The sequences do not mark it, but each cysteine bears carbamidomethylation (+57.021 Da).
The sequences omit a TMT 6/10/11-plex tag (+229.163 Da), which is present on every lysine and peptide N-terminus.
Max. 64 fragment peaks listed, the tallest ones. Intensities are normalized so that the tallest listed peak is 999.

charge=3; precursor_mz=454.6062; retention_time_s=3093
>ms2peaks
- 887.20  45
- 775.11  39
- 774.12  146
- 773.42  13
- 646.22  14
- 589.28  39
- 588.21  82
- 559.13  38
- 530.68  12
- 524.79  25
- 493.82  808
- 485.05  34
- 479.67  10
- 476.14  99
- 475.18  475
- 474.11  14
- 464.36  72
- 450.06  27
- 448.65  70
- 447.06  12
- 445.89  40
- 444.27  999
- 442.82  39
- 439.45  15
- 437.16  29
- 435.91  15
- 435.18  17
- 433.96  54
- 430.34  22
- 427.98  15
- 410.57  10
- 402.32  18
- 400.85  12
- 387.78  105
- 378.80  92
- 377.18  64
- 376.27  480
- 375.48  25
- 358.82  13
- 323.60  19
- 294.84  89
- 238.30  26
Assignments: 376.27 is y1 +K, 475.18 is y2 +V, 238.30 is y2^2+, 588.21 is y3 +L, 294.84 is y3^2+, 559.13 is b3 +EAE, 774.12 is b5 +SQ, 387.78 is b5^2+, 887.20 is b6 +L, 444.27 is b6^2+, 493.82 is b7^2+ +V, 378.80 is b5-18^2+, 448.65 is parent-18^3+, 377.18 is y1 M+1, 476.14 is y2 M+1, 589.28 is y3 M+1, 775.11 is b5 M+1
Candidate: EAESQLVK
Confidence in the match: high, 99%
Lower-ranked matches: none in contention
PTMs: only the fixed ones
Elemental formula: C54[13C]8H106N12[15N]2O19
Monoisotopic mass: 1360.7968 Da
Explained intensity: 87%
Backbone bonds with an ion: 4 of 7
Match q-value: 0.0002
Species: Mus musculus
Measured neutral mass: 1360.797 Da
Order not fixed by the main ion series: E1-E3, S4-Q5

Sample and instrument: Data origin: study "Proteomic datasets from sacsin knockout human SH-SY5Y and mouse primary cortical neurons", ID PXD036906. Source organism: Mus musculus. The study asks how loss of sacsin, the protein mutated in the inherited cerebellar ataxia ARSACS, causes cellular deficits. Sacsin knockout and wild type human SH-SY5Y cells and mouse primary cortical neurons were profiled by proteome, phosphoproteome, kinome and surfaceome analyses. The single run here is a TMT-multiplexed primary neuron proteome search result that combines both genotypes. The peptides come from proteins digested with trypsin. Fragmentation method: CID. MS2 resolution: low (0.5 m/z tolerance).